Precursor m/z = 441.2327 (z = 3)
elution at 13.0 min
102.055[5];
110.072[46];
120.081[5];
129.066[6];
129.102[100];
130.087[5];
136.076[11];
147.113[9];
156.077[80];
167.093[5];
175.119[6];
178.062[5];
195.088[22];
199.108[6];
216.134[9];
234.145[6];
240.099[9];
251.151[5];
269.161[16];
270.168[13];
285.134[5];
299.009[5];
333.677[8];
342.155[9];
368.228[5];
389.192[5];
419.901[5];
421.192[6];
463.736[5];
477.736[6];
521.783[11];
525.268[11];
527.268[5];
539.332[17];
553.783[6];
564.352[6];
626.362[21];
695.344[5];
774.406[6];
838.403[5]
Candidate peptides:
1. SKGHFHM[Oxidation]IVIH: moderate, 80%
2. SKGH[Oxidation]FHMIVIH: very low, 10%
3. SKGHFH[Oxidation]MIVIH: very low, 10%
These differ only in where the modification sits.
Protein: Semenogelin-2 (SEMG2, Q02383)
Position in protein: 119-129
Organism: Homo sapiens
Ion assignments, assuming the first:
H immonium 110.072
F immonium 120.081
y1 156.077
b2-NH3 199.108
b2 216.134
y2-H2O 251.151
y2 269.161
int. GHF 342.155
y3 368.228
precursor-CH4SO³⁺ 419.901
b7²⁺ 421.192
b8²⁺ 477.736
y9-CH4SO²⁺ 521.783
y8²⁺ 525.268
b9²⁺ 527.268
y9²⁺ 553.783
y5-CH4SO 564.352

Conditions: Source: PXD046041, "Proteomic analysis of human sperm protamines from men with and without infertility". The origin of the sample is Homo sapiens. Recorded for this sample: material: sperm; extract: acid-extracted protamines, gel bands of protamine 1 and 2. Enzyme used for proteolysis: trypsin. The mass spectrometer was Orbitrap Fusion Lumos.